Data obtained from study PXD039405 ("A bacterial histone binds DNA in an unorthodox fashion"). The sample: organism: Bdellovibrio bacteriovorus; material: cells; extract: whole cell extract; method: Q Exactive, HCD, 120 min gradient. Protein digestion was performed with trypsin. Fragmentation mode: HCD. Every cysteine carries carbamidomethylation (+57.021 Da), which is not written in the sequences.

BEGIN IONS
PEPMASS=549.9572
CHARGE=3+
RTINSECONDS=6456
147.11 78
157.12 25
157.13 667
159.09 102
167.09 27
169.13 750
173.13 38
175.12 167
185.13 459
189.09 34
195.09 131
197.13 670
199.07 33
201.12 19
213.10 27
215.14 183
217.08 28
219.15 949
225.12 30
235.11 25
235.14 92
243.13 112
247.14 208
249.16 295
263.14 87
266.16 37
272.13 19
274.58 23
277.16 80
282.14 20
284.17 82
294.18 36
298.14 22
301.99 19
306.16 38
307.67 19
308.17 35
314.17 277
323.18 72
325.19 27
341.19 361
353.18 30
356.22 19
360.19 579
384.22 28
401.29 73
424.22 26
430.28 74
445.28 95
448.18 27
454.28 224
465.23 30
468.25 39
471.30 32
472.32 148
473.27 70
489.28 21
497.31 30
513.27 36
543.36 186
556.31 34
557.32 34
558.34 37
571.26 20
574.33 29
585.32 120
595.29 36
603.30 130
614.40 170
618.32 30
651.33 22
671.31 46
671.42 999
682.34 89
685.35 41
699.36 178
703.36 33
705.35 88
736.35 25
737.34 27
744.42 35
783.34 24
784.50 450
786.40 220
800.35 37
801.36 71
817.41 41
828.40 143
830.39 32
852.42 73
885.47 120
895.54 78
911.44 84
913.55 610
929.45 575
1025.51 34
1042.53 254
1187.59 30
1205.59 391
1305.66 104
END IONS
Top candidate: FVPVYITENMIGHK
Assignment confidence: 0.99
Alternative assignments: nothing close
Modified residues: none
Calculated monoisotopic mass: 1646.8490 Da
Intensity explained: 35%
Cleavages seen: 11 of 13
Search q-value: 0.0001
From protein: Small ribosomal subunit protein uS19 (rpsS, Q6MJ18)
Location: 57-70
Species: Bdellovibrio bacteriovorus
Observed mass: 1646.850 Da
Explained peaks:
  147.11 y1
  219.15 a2
  247.14 b2
  266.16 y2-H2O
  284.17 y2
  308.17 internal-IGH
  323.18 y3-H2O
  341.19 y3
  360.19 internal-PVY
  454.28 y4
  473.27 internal-PVYI
  574.33 internal-PVYIT
  585.32 y5
  603.30 y10 2+
  682.34 y6-NH3
  699.36 y6
  703.36 internal-PVYITE
  828.40 y7
  911.44 y8-H2O
  929.45 y8
  1025.51 y9-NH3
  1042.53 y9
  1187.59 y10-H2O
  1205.59 y10
Probable co-eluting peptide: AIEIGAAALIR/2 at m/z 549.34, with y1 175.12, b2 185.13, b3 314.17, y3 401.29, y4 472.32, y5 543.36, y6 614.40, y7 671.42, y8 784.50